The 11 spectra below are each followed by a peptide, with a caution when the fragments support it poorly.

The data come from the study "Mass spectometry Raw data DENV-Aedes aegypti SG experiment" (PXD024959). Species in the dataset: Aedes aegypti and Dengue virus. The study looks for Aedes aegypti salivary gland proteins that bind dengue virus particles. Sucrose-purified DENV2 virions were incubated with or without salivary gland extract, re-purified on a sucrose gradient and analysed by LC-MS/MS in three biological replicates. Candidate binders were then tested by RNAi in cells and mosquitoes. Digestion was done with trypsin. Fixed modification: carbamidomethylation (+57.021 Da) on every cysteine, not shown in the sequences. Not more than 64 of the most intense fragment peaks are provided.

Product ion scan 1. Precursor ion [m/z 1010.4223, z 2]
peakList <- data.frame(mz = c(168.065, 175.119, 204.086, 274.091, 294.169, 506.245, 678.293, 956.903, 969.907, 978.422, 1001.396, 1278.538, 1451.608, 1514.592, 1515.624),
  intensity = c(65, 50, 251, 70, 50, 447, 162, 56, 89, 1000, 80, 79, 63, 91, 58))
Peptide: RHPDGDEGCM(ox)VNPSYNR
Estimated probability: 0.90
Peak labels:
175.12	y1
294.17	b2
506.25	b4
678.29	b6
978.42	p-CH4SO++
1514.59	y13

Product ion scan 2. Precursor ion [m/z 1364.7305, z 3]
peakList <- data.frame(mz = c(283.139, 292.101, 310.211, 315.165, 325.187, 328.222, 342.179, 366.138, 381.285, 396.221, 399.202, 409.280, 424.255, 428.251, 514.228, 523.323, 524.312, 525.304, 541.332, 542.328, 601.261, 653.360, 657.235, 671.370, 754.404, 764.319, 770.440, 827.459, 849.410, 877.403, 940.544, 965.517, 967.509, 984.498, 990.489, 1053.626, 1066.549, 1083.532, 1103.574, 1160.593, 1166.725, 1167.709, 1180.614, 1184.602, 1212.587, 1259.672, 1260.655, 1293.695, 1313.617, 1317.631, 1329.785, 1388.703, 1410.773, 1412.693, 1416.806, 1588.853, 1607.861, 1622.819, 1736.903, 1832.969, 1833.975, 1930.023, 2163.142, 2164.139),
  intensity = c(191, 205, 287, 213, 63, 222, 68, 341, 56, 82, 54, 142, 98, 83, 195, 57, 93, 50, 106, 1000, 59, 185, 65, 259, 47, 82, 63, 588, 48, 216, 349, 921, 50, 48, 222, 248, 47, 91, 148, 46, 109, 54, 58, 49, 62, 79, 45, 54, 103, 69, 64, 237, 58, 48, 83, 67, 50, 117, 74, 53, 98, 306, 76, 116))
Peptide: LITVNPIVTEKDSPVNIEAEPPFGDSYIIIGVEPGQLK
Estimated probability: 0.90
Peak labels:
283.14	PGQ internal
310.21	b3-H2O
315.17	TVN internal
325.19	NPI internal
328.22	b3
342.18	PPF internal
396.22	PGQL internal
399.20	PPFG internal
409.28	b4-H2O
424.26	VNPI internal
428.25	y4-NH3
514.23	PPFGD internal
523.32	b5-H2O
525.30	y5-NH3
541.33	b5
542.33	y5
601.26	PPFGDS internal
653.36	y6-H2O
671.37	y6
770.44	y7
827.46	y8
940.54	y9
965.52	y18++
1053.63	y10
1329.79	y12
1410.77	b13
1416.81	y13
1588.85	y15
1832.97	y17
1833.98	y17 isotope
1930.02	y18
2163.14	b20
2164.14	b20 isotope

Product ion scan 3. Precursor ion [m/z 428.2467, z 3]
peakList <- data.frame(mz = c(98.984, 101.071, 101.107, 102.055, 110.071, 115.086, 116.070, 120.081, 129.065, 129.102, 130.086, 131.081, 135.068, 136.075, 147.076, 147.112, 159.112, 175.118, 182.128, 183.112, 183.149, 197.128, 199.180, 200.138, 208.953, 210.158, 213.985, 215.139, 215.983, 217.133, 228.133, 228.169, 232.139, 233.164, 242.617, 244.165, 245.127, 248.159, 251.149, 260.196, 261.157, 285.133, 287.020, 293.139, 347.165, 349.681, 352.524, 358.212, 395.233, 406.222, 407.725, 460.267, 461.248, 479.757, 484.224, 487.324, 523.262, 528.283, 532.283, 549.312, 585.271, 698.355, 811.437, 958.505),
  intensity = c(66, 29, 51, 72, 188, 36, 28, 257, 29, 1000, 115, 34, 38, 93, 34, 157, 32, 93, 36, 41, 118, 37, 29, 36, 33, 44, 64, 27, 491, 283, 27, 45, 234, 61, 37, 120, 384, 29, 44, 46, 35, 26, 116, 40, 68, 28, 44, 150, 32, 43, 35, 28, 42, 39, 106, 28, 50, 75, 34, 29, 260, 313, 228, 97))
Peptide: KVPFILTHDGR
Estimated probability: 0.99
Peak labels:
101.11	a1
110.07	imm(H)
120.08	imm(F)
175.12	y1
210.16	b2-H2O
228.13	b4-NH3++
228.17	b2
232.14	y2
242.62	y4++
293.14	y5++
347.17	y3
349.68	y6++
352.52	y9+++
358.21	PFI internal
406.22	y7++
460.27	b8-NH3++
479.76	y8++
484.22	y4
528.28	y9++
585.27	y5
698.36	y6
811.44	y7
958.51	y8

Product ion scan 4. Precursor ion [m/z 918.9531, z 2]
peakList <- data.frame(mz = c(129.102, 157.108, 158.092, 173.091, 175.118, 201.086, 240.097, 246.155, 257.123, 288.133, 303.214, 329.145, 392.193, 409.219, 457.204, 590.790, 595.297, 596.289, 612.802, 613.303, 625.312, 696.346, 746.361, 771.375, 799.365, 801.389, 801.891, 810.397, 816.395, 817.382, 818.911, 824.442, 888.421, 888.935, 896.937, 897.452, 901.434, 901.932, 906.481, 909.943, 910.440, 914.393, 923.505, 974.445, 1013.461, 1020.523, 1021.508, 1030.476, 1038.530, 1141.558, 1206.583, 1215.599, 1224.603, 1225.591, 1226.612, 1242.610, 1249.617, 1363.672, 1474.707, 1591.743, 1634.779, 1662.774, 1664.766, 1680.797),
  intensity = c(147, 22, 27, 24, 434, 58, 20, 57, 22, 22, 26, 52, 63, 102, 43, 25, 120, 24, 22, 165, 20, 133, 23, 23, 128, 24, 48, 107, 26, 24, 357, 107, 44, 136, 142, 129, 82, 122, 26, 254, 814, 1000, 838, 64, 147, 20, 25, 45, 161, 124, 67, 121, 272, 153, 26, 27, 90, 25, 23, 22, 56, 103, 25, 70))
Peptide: AEQQRGEDVKTWYAR
Estimated probability: 0.99
Peak labels:
157.11	y1-H2O
158.09	y1-NH3
173.09	a2
175.12	y1
201.09	b2
246.16	y2
257.12	QQ internal
288.13	TW internal
329.15	b3
392.19	y3-NH3
409.22	y3
457.20	b4
595.30	y4
612.80	y10++
613.30	b5
696.35	y5
746.36	y12-NH3++
771.38	a7
799.37	b7
810.40	y13-NH3++
818.91	y13++
824.44	y6
906.48	y7-NH3
909.94	p-H2O++
910.44	p-NH3++
914.39	b8
923.51	y7
1013.46	b9
1020.52	y8-H2O
1021.51	y8-NH3
1038.53	y8
1141.56	b10
1206.58	y10-H2O
1224.60	y10
1242.61	b11
1363.67	y11-NH3
1591.74	b13
1634.78	a14
1662.77	b14

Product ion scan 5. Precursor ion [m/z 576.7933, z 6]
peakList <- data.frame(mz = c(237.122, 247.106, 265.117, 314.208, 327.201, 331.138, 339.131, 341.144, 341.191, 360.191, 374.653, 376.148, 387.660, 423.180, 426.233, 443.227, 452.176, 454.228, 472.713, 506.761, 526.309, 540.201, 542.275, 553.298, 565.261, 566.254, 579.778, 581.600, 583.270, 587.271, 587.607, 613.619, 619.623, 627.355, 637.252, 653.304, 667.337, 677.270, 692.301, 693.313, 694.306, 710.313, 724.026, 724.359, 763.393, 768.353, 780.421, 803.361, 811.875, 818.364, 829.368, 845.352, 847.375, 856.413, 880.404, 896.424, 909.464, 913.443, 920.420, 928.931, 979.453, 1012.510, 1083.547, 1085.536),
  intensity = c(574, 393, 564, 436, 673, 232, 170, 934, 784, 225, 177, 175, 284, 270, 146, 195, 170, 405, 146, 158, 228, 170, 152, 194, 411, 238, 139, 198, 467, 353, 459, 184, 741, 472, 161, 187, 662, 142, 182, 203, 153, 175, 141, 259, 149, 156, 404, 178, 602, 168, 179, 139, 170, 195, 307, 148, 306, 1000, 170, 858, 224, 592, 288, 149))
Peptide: VVQPENLEYTIVITPHSGEEHAVGNDTGKHGK
Estimated probability: 0.99
Peak labels:
237.12	YT-CO internal
247.11	YT-H2O internal
265.12	YT internal
314.21	TIV internal
327.20	b3
341.14	PEN internal
341.19	y3
454.23	VQPE internal
506.76	y10++
526.31	y5
542.28	y11++
553.30	b5
583.27	PENLE internal
587.27	y17+++
587.61	y17+++ isotope
619.62	y18+++
627.36	y6
637.25	PHSGEE internal
653.30	y19+++
667.34	b6
724.03	y21+++
724.36	y21+++ isotope
763.39	b7-NH3
768.35	y15++
780.42	b7
803.36	y16-NH3++
811.88	y16++
880.40	y17++
896.42	y9-NH3
909.46	b8
913.44	y9
920.42	y18-NH3++
928.93	y18++
979.45	y19++
1012.51	y10
1083.55	y11
1085.54	y21++

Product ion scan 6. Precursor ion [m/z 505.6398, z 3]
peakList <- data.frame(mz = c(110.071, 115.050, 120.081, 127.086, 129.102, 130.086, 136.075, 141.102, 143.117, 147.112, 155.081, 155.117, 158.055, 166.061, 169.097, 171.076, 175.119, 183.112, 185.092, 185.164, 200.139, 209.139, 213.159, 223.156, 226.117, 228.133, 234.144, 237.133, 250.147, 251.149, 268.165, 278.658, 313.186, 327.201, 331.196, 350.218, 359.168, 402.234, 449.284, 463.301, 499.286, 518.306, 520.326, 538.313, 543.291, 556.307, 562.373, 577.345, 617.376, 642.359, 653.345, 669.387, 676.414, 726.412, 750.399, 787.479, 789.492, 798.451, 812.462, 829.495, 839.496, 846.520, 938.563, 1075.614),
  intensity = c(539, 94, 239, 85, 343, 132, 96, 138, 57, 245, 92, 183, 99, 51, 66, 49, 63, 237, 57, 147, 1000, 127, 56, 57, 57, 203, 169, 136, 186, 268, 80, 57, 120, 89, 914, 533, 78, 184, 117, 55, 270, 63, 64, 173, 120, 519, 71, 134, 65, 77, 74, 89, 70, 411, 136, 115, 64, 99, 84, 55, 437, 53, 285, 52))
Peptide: NLVLHVLGLGPAPSK
Estimated probability: 0.99
Peak labels:
110.07	imm(H)
127.09	GP-CO internal
129.10	y1-H2O
130.09	y1-NH3
141.10	PA-CO internal
147.11	y1
155.08	GP internal
169.10	PA internal
185.09	PS internal
185.16	LV-CO internal
200.14	a2
209.14	HV-CO internal
213.16	LV internal
223.16	LH-CO internal
226.12	GPA internal
228.13	b2
234.14	y2
237.13	HV internal
250.15	y5++
251.15	LH internal
268.17	LGP internal
278.66	y6++
313.19	y3-H2O
327.20	b3
331.20	y3
350.22	VLH internal
402.23	y4
449.28	VLHV internal
463.30	LVLH internal
499.29	y5
538.31	y11++
556.31	y6
577.35	b5
669.39	y7
676.41	b6
726.41	y8
789.49	b7
829.50	b8-NH3
839.50	y9
846.52	b8
938.56	y10
1075.61	y11

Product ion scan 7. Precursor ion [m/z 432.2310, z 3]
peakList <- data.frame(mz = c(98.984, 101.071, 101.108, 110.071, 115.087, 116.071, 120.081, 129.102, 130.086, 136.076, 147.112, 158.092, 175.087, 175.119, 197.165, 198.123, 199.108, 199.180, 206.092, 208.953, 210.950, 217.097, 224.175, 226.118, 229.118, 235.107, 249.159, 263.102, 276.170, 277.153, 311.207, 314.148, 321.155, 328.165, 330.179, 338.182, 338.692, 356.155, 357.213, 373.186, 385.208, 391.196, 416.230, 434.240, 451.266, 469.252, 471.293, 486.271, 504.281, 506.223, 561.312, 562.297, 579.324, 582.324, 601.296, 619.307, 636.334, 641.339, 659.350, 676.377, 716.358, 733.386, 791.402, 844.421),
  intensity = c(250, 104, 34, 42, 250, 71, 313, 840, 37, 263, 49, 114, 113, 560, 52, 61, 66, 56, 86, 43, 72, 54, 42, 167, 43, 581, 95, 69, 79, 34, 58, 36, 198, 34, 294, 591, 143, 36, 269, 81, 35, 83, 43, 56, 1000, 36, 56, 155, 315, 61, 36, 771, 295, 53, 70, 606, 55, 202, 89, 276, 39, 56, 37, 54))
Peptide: DFKLDPQLYR
Estimated probability: 0.99
Peak labels:
101.07	imm(Q)
101.11	imm(K)
120.08	imm(F)
136.08	imm(Y)
158.09	y1-NH3
175.12	y1
198.12	PQ-CO internal
226.12	PQ internal
229.12	LD internal
235.11	a2
249.16	LY-CO internal
263.10	b2
276.17	FK internal
277.15	LY internal
321.16	y2-NH3
330.18	y5-NH3++
338.18	y2
338.69	y5++
357.21	KLD internal
373.19	b3-H2O
391.20	b3
434.24	y3-NH3
451.27	y3
486.27	b4-H2O
504.28	b4
561.31	y4-H2O
562.30	y4-NH3
579.32	y4
601.30	b5-H2O
619.31	b5
659.35	y5-NH3
676.38	y5
716.36	b6
791.40	y6
844.42	b7

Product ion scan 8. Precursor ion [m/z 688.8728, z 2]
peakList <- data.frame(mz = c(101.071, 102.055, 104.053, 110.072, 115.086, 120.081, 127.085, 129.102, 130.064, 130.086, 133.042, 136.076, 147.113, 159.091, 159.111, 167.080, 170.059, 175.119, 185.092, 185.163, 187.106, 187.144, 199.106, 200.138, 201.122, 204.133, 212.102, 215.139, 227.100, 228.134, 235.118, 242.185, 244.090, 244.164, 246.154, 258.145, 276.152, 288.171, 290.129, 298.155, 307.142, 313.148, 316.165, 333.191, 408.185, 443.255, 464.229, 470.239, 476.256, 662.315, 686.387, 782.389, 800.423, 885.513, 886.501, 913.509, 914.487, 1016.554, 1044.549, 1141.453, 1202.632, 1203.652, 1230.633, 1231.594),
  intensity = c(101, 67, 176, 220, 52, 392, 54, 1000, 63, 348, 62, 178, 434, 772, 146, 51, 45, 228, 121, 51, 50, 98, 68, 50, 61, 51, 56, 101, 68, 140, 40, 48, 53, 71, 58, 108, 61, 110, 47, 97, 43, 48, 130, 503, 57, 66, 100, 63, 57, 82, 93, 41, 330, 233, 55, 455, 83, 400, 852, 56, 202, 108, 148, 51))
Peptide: SVTRLENIMWK
Estimated probability: 0.50
Alternatives: SVTRLENLMWK [0.50]
These differ only by I and L, which have the same mass.
Peak labels, taking the likeliest candidate:
102.06	imm(E)
104.05	imm(M)
129.10	y1-H2O
130.09	y1-NH3
147.11	y1
159.09	imm(W)
159.11	a2
187.11	b2
200.14	NI-CO internal
201.12	VT internal
228.13	NI internal
244.09	EN internal
316.17	y2-NH3
333.19	y2
464.23	y3
686.39	b6
800.42	b7
885.51	a8
913.51	b8
1016.55	a9
1044.55	b9
1202.63	a10
1230.63	b10

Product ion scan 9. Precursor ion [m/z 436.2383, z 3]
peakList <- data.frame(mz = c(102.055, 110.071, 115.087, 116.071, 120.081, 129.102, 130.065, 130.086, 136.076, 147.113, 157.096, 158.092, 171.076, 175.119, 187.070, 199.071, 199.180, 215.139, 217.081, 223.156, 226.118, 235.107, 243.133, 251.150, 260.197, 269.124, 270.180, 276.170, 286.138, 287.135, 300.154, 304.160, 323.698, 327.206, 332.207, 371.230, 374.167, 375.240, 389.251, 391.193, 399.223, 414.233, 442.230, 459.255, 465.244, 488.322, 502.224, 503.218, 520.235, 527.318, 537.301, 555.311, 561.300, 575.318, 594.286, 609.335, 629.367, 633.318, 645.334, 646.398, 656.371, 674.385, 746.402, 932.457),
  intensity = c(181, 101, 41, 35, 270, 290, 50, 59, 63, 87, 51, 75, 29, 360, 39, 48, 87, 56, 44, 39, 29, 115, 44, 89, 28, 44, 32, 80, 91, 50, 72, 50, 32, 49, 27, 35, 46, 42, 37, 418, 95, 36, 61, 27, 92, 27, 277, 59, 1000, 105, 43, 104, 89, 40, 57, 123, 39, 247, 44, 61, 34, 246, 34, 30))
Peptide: FKVGELIESER
Estimated probability: 0.98
Peak labels:
102.06	imm(E)
120.08	imm(F)
129.10	VG-CO internal
157.10	VG internal
158.09	y1-NH3
175.12	y1
187.07	GE internal
199.07	ES-H2O internal
215.14	EL-CO internal
217.08	ES internal
243.13	EL internal
276.17	b2
286.14	VGE internal
287.14	y2-NH3
300.15	GEL internal
304.16	y2
374.17	y3-NH3
375.24	b3
391.19	y3
399.22	VGEL internal
414.23	KVGE internal
502.22	y4-H2O
520.24	y4
561.30	b5
633.32	y5
656.37	b6-H2O
674.39	b6
746.40	y6
932.46	y8

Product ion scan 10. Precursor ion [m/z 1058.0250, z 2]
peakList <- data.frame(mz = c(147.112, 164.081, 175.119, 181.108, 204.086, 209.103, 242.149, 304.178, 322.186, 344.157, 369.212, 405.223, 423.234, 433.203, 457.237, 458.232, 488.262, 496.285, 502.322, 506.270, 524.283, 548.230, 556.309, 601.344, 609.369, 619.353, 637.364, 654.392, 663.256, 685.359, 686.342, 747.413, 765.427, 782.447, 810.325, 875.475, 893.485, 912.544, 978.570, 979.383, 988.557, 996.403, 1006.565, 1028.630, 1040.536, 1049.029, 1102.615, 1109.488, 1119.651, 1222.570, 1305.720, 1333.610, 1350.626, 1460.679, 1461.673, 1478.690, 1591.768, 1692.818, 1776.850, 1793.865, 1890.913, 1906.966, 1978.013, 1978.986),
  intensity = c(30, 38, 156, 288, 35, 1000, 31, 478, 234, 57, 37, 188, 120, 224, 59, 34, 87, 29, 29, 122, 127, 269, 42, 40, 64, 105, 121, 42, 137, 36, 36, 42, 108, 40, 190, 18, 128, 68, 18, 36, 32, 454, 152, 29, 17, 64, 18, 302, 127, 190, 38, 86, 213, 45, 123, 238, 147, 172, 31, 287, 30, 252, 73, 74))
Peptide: HALTTLQQLIWFDDEER
Estimated probability: 0.99
Peak labels:
175.12	y1
181.11	a2
209.10	b2
242.15	LQ internal
304.18	b3-H2O
322.19	b3
405.22	b4-H2O
423.23	b4
433.20	y3
496.29	a5
506.27	b5-H2O
524.28	b5
548.23	y4
609.37	a6
619.35	b6-H2O
637.36	b6
663.26	y5
747.41	b7-H2O
765.43	b7
810.33	y6
875.48	b8-H2O
893.49	b8
978.57	a9
979.38	y7-NH3
988.56	b9-H2O
996.40	y7
1006.57	b9
1049.03	p-H2O++
1102.62	b10-NH3
1109.49	y8
1119.65	b10
1222.57	y9
1305.72	b11
1333.61	y10-NH3
1350.63	y10
1460.68	y11-H2O
1461.67	y11-NH3
1478.69	y11
1591.77	y12
1692.82	y13
1776.85	y14-NH3
1793.87	y14
1906.97	y15

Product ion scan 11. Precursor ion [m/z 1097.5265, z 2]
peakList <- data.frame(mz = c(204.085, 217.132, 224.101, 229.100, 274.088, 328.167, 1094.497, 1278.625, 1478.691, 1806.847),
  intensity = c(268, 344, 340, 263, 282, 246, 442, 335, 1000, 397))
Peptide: GSPFPMVAEAIQEELEQYR
Estimated probability: 0.60
Peak labels:
224.10	b3-H2O
229.10	PM internal
328.17	PMV internal
1094.50	y8
1278.63	y10
1478.69	y12